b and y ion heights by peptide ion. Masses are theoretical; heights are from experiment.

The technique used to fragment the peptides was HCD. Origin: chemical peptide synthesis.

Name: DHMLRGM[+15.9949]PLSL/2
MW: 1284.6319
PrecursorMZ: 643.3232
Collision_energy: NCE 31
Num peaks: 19
110.071 7 imm H
132.102 8 y1
219.134 25 y2
253.093 87 b2
355.674 2 b6^2
384.134 25 b3
429.191 100 b7^2
429.271 16 y4
477.718 32 b8^2
534.260 29 b9^2
577.776 19 b10^2
585.810 8 y10^2
653.319 5 b5
710.340 6 b6
789.429 5 y7
857.376 60 b7
902.513 12 y8
1033.553 20 y9
1067.512 8 b9

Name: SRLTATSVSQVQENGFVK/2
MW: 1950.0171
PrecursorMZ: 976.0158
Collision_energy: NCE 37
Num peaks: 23
147.113 73 y1
244.140 18 b2
246.181 52 y2
393.250 17 y3
450.271 33 y4
452.248 15 b9^2
458.272 12 b4
564.314 21 y5
565.812 11 b11^2
630.357 15 b6
693.357 13 y6
694.362 14 b13^2
717.389 44 b7
779.895 11 b15^2
816.457 45 b8
821.415 13 y7
903.489 33 b9
1031.548 100 b10
1130.616 63 b11
1258.675 26 b12
1387.718 17 b13
1501.760 12 b14
1558.782 13 b15

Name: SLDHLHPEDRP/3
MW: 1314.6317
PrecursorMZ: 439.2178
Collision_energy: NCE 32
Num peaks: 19
116.071 5 y1
201.123 11 b2
258.624 4 y4^2
272.172 20 y2
307.151 52 y5^2
352.180 3 b6^2
375.680 10 y6^2
387.199 23 y3
432.222 3 y7^2
453.209 9 b4
500.752 15 y8^2
516.241 40 y4
558.265 30 y9^2
566.293 13 b5
613.294 100 y5
614.807 3 y10^2
703.352 4 b6
750.353 49 y6
863.437 16 y7

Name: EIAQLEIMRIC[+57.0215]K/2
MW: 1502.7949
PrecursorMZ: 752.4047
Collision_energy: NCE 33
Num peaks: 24
147.113 11 y1
243.134 41 b2
307.143 23 y2
314.171 10 b3
420.228 9 y3
442.230 22 b4
475.252 2 y7^2
531.794 11 y8^2
555.314 9 b5
576.329 19 y4
595.823 12 y9^2
631.341 39 y10^2
684.356 6 b6
687.883 7 y11^2
707.369 39 y5
797.440 1 b7
820.453 49 y6
949.496 100 y7
1062.580 90 y8
1084.582 11 b9
1190.638 29 y9
1197.666 6 b10
1261.676 46 y10
1357.697 4 b11

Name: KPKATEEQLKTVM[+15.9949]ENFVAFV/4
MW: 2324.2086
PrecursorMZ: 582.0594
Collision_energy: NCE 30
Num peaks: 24
118.086 39 y1
226.155 4 b2
265.155 62 y2
336.192 3 y3
354.250 2 b3
392.714 2 b7^2
456.743 4 b8^2
500.941 2 b13^3
513.285 5 b9^2
526.335 2 b5
543.955 7 b14^3
577.332 3 b10^2
581.970 60 b15^3
630.992 77 b16^3
655.377 3 b6
677.390 6 b12^2
750.908 15 b13^2
784.420 3 b7
815.429 14 b14^2
872.451 91 b15^2
945.985 100 b16^2
995.519 12 b17^2
1025.563 4 b9
1031.038 17 b18^2

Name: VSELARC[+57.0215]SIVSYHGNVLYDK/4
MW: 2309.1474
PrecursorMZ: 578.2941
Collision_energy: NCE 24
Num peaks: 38
147.113 2 y1
187.108 13 b2
262.140 1 y2
316.150 2 b3
328.690 1 b6^2
408.705 1 b7^2
425.203 1 y3
429.234 2 b4
432.219 1 y11^3
452.221 1 b8^2
473.243 3 y8^2
501.586 1 b13^3
508.763 1 b9^2
538.287 1 y4
552.268 1 y14^3
554.775 1 y9^2
598.291 5 y10^2
604.302 2 y15^3
627.981 11 y16^3
637.356 1 y5
647.825 12 y11^2
665.675 19 y17^3
704.367 2 y12^2
708.690 59 y18^3
737.700 100 y19^3
747.883 1 y13^2
751.398 1 y6
780.385 1 b14^2
808.420 3 y7
827.898 1 y14^2
837.407 1 b15^2
886.941 1 b16^2
903.435 1 b8
945.479 1 y8
998.009 1 y17^2
1016.519 1 b9
1108.542 1 y9
1195.574 1 y10

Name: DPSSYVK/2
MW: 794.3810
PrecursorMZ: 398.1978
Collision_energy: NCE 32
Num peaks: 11
147.113 67 y1
213.087 19 b2
246.181 52 y2
300.119 5 b3
340.684 52 y6^2
387.151 2 b4
409.245 17 y3
496.277 29 y4
550.214 2 b5
583.309 100 y5
680.361 8 y6